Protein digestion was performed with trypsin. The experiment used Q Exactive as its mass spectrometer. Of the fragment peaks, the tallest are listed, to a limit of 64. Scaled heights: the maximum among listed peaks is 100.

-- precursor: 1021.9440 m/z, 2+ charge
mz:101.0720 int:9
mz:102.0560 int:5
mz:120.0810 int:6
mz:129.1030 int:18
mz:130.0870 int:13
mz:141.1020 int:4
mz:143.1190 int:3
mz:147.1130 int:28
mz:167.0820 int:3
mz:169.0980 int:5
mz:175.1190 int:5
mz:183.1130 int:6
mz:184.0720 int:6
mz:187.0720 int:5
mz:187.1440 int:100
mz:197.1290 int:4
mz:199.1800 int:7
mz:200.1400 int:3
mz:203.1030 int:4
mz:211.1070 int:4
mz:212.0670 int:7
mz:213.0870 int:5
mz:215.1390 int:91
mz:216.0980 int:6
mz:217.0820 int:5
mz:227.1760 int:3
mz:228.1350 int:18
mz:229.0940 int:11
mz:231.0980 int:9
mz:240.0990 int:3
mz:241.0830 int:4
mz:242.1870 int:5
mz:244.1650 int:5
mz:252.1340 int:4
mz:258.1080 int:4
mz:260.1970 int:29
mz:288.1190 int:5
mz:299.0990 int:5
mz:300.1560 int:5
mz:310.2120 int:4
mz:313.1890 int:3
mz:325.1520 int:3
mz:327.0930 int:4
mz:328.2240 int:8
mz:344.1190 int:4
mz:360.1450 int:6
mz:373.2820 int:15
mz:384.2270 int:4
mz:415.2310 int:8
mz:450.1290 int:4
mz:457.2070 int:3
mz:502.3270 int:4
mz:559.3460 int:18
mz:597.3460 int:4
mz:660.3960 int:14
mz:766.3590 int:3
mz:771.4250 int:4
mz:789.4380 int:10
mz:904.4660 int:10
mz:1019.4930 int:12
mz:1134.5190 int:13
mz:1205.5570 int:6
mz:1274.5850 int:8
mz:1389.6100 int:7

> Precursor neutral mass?
The value is 2041.873 Da, the product of (m/z − 1.00728) and 2.

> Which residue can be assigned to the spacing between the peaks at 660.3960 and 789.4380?
The distance between the peaks is 129.0420, which fits the residue mass of glutamate (E), 129.0426.

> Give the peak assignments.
{"147.1130": "y1", "260.1970": "y2", "373.2820": "y3", "502.3270": "y4", "559.3460": "y5", "660.3960": "y6", "789.4380": "y7", "904.4660": "y8", "1019.4930": "y9", "1134.5190": "y10", "1205.5570": "y11", "215.1390": "b2", "328.2240": "b3", "129.1030": "y1-H2O", "130.0870": "y1-NH3", "242.1870": "y2-H2O", "771.4250": "y7-H2O", "1274.5850": "y12-H3PO4", "1389.6100": "y13-H3PO4", "197.1290": "b2-H2O", "310.2120": "b3-H2O", "187.1440": "a2", "187.0720": "int AD", "199.1800": "int LI-CO", "200.1400": "int IN-CO", "203.1030": "int ET-CO", "213.0870": "int ET-H2O", "227.1760": "int LI", "228.1350": "int IN", "229.0940": "int NN", "231.0980": "int ET", "288.1190": "int ETG", "300.1560": "int GEI", "344.1190": "int NND", "457.2070": "int INND", "102.0560": "imm. E"}

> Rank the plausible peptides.
  TLINNDS(+79.97)ADDDETGEILK (prob. 99%)

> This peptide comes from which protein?
RNA binding protein (NCU00556, Q7SF93), residues 279 to 296.

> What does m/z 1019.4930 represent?
m/z: 1019.4930 | Ion: y9 | Description: the last 9 residues (DDETGEILK), charge 1+